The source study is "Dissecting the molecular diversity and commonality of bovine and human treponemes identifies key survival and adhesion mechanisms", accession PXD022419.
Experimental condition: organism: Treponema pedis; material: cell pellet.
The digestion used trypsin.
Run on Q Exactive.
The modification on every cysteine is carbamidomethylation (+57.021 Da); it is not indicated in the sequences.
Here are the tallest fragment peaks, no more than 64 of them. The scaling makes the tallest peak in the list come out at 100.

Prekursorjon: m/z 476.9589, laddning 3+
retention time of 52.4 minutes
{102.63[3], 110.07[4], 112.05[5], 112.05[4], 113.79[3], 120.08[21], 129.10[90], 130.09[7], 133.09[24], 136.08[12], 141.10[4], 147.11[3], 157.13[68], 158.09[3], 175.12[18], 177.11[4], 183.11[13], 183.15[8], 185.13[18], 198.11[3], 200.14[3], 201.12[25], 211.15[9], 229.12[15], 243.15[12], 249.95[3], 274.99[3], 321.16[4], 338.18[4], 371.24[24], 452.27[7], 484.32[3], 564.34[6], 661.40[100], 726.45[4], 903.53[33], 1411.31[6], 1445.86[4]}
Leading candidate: ALLDLGGKPILYR - 0.90
Theoretical neutral mass: 1427.8500 Da | Backbone bonds with an ion: 5 of 12 | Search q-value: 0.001 | From protein: Cytidyltransferase-like protein (TPE_2229, S6A1I6) | Protein positions: 25-37 | Measured neutral mass: 1427.855 Da
Peak assignments: 136.08 (imm. Y), 157.13 (a2), 158.09 (y1-NH3), 175.12 (y1), 183.15 (PI-CO internal), 185.13 (b2), 201.12 (LD-CO internal), 211.15 (PI internal), 229.12 (LD internal), 243.15 (GGK internal), 321.16 (y2-NH3), 338.18 (y2), 452.27 (y8²⁺), 661.40 (y5), 903.53 (y8)